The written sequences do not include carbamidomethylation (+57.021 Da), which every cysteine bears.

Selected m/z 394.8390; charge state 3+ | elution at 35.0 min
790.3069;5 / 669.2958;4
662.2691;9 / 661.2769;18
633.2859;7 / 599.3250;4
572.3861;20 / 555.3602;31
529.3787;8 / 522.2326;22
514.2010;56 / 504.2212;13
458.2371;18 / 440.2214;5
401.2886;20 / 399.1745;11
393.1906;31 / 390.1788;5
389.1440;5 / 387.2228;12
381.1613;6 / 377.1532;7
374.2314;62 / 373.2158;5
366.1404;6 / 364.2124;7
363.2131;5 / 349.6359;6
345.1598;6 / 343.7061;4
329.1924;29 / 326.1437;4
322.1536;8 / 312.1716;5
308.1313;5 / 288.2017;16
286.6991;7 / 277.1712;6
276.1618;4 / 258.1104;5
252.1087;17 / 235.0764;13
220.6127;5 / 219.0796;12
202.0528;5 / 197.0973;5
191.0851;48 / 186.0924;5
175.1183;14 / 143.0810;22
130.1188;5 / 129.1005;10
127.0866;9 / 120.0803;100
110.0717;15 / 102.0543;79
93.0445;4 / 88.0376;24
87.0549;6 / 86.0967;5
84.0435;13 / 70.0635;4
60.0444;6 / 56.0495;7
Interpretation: HNFDFEAM[Oxidation]R (almost certain, 99%)
Share of listed intensity explained: 60%
Backbone bonds with an ion: 7 of 8
Order not shown by the fragments: H1-N2
Peak labels: 84.0435 -> immonium E-H2O, 87.0549 -> immonium N, 88.0376 -> immonium D, 102.0543 -> immonium E, 110.0717 -> immonium H, 120.0803 -> immonium F, 175.1183 -> y1+, 191.0851 -> b3-H2O++, 197.0973 -> y3++, 219.0796 -> int. AM[Oxidation], 252.1087 -> b2+, 322.1536 -> y2+, 326.1437 -> y5-H2O++, 329.1924 -> y3-CH4SO+, 381.1613 -> b3-H2O+, 393.1906 -> y3+, 399.1745 -> b3+, 458.2371 -> y4-CH4SO+, 504.2212 -> y4-H2O+, 514.2010 -> b4+, 522.2326 -> y4+, 661.2769 -> b5+, 669.2958 -> y5+, 790.3069 -> b6+

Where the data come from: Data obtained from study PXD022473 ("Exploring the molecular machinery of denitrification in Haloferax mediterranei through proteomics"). Material from Haloferax mediterranei ATCC 33500 was analysed. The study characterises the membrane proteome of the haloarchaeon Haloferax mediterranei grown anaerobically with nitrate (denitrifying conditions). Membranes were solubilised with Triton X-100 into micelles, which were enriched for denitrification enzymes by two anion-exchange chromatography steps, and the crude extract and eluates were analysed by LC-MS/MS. Sample details: strain: R-4 (ATCC 33500); material: membrane fraction (detergent micelles); genotype: wild type; treatment: anaerobic with 50 mM nitrate (denitrifying); time: 6 days anaerobic incubation; medium: 20% salt water with 0.5% yeast extract; extract: Triton X-100 solubilised membrane proteins; method: reversed-phase peptide LC, positive ESI QTOF, Auto MS/MS. Digested with trypsin. Fragmentation: CID.